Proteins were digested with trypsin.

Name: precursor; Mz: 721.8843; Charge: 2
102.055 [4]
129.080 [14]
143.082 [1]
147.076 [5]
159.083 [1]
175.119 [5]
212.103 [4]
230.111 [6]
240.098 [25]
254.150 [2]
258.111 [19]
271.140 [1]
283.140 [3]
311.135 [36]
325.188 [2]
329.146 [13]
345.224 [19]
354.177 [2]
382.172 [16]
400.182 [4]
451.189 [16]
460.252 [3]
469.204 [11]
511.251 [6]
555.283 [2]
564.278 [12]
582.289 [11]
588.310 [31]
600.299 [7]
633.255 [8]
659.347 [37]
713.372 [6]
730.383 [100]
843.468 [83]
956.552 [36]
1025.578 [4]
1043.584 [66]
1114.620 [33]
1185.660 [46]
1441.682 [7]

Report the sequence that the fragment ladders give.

Neutral precursor mass: 1441.754 Da, from m/z 721.8843 at charge 2+.

The y ladder begins at 19.018 (water plus a proton) and is read from the C-terminus:
y1 175.119: +156.101 = R
y3 345.224: +170.105 = perhaps A + V, or G + L/I (order unknown)
y4 460.252: +115.028 = D
y 588.310: +128.058 = perhaps Q, or A + G (order unknown)
y 659.347: +71.037 = A
y 730.383: +71.036 = A
y 843.468: +113.085 = L/I
y 956.552: +113.084 = L/I
y 1043.584: +87.032 = S
y 1114.620: +71.036 = A
y 1185.660: +71.040 = A
Intact peptide (MH+) less the final y ion: 257.10 = perhaps A + W, or E + Q (order unknown)

b ions in order from the N-terminus, measured from a proton (1.007):
b2 258.111: +257.104 = perhaps A + W, or E + Q (order unknown)
b3 329.146: +71.035 = A
b4 400.182: +71.036 = A
b6 600.299: +200.117 = perhaps L/I + S, or T + V (order unknown)

From these steps alone: <257.104>AASLLAA<128.058>D<170.105>R. L = Leu or Ile.

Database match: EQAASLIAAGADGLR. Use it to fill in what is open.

EQ weighs 257.101, for the gap of 257.104.
GA weighs 128.059, for the gap of 128.058.
GL weighs 170.106, for the gap of 170.105.
The whole peptide comes to 1441.753 Da, against 1441.754 measured.

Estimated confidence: secure
Ion assignments:
* 102.06 = a1
* 143.08 = AA internal
* 175.12 = y1
* 230.11 = a2
* 240.10 = b2-H2O
* 258.11 = b2
* 271.14 = QAA internal
* 311.14 = b3-H2O
* 329.15 = b3
* 345.22 = y3
* 382.17 = b4-H2O
* 400.18 = b4
* 460.25 = y4
* 469.20 = b5-H2O
* 582.29 = b6-H2O
* 588.31 = y6
* 600.30 = b6
* 659.35 = y7
* 730.38 = y8
* 843.47 = y9
* 956.55 = y10
* 1025.58 = y11-H2O
* 1043.58 = y11
* 1114.62 = y12
* 1185.66 = y13